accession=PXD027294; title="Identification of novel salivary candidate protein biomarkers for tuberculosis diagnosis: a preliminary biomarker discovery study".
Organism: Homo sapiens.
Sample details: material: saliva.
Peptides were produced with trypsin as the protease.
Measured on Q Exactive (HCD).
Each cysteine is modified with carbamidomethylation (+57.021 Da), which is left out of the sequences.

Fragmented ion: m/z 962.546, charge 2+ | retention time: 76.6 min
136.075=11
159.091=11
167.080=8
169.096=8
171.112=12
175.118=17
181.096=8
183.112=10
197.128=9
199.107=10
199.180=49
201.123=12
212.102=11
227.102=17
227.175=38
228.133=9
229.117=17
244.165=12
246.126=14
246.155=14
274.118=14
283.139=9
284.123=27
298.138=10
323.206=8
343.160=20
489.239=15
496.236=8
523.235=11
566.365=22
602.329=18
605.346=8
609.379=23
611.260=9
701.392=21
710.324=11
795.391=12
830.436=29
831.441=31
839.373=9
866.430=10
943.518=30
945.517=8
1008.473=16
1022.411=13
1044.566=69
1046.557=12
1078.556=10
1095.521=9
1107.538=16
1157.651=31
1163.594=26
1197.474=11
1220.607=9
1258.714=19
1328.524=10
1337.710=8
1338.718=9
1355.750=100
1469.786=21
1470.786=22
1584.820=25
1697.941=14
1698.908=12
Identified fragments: 175.12 y1, 246.16 y2, 489.24 y4, 602.33 y5, 701.39 y6, 830.44 y7, 943.52 y8, 1044.57 y9, 1157.65 y10, 1355.75 y12, 1469.79 y13, 1584.82 y14, 227.18 b2, 1338.72 y12-NH3, 199.18 a2, 171.11 int PT-CO, 181.10 int PT-H2O, 199.11 int PT, 201.12 int LD-CO, 212.10 int NP, 228.13 int LN, 229.12 int LD, 343.16 int LDN, 831.44 y7 M+1, 1470.79 y13 M+1
Potential peptides:
1. IILDNPTLTLEVLNEAR, probability 0.99
Modifications: none
Chemical formula: C85H146N22O28
Theoretical neutral mass: 1923.0677 Da
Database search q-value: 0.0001
Protein: Protein-glutamine gamma-glutamyltransferase E (TGM3, Q08188)
Peptide ends: one end was not made by the enzyme
Order not shown by the fragments: P6-T7, N14-E15